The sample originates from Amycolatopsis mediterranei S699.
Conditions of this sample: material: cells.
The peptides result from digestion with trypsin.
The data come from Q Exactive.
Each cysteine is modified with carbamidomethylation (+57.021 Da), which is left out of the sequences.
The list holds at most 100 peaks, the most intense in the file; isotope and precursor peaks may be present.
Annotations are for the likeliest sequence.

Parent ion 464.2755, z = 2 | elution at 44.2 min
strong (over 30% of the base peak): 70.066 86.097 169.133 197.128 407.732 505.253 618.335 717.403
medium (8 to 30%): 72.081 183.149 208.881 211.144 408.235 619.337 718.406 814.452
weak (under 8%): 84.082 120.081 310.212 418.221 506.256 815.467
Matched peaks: 418.221 y(3) | 505.253 y(4) | 618.335 y(5) | 717.403 y(6) | 814.452 y(7) | 407.732 y(7)^2+ | 211.144 b(2) | 310.212 b(3) | 183.149 a(2) | 169.133 int PV-28 | 197.128 int PV | 70.066 imm. P | 72.081 imm. V | 86.097 imm. L/I | 408.235 y(7)^2+ isotope | 506.256 y(4) isotope | 619.337 y(5) isotope | 718.406 y(6) isotope
Best hit: LPVLSGWR [0.99]
PTMs: none; Precursor mass error: +2.9 ppm; Cleavages seen: 5 of 7; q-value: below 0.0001; Source protein: Methyltransferase type 11 (RAM_08200, A0A9R0NT32); Measured neutral mass: 926.536 Da; Stretches of unproven order: G6-R8